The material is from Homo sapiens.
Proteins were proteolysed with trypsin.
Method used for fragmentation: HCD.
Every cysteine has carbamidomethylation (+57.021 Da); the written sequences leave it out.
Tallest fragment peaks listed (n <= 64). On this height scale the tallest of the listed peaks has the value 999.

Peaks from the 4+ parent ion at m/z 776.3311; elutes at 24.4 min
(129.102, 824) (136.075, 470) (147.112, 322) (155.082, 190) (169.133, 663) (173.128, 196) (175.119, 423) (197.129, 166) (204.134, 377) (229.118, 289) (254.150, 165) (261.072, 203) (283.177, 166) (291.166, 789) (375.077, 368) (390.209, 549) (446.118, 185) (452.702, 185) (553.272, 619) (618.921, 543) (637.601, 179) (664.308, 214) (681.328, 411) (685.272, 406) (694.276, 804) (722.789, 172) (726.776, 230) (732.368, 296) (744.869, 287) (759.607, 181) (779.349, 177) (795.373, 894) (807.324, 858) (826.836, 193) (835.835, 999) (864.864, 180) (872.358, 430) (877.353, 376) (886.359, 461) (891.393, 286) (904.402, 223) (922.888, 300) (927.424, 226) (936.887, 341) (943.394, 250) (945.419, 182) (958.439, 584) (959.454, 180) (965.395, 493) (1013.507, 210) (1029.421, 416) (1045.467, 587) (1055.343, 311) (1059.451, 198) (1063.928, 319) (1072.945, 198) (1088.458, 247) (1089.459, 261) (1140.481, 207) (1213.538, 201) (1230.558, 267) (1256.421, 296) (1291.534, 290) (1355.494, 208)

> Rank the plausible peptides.
CDN[Deamidated]CRRPGGEPSPEGTTGQSYNQYSQR
Confidence in the match: 99%
Other candidates: none close

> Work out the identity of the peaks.
- 136.075: imm. Y
- 155.082: internal-PG
- 175.119: y1
- 390.209: y3
- 553.272: y4
- 664.308: y5-17
- 681.328: y5
- 685.272: b12-18^2
- 694.276: b12^2
- 795.373: y6
- 807.324: b14^2
- 826.836: b15-18^2
- 835.835: b15^2
- 877.353: b16-18^2
- 886.359: b16^2
- 936.887: b17^2
- 958.439: y7
- 965.395: b18^2
- 1029.421: b19^2
- 1045.467: y8
- 1063.928: b20-18^2
- 1072.945: b20^2
- 1230.558: y10

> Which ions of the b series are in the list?
b12, b14, b15, b16, b17, b18, b19 and b20.

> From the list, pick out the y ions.
y1, y3, y4, y5, y6, y7, y8 and y10.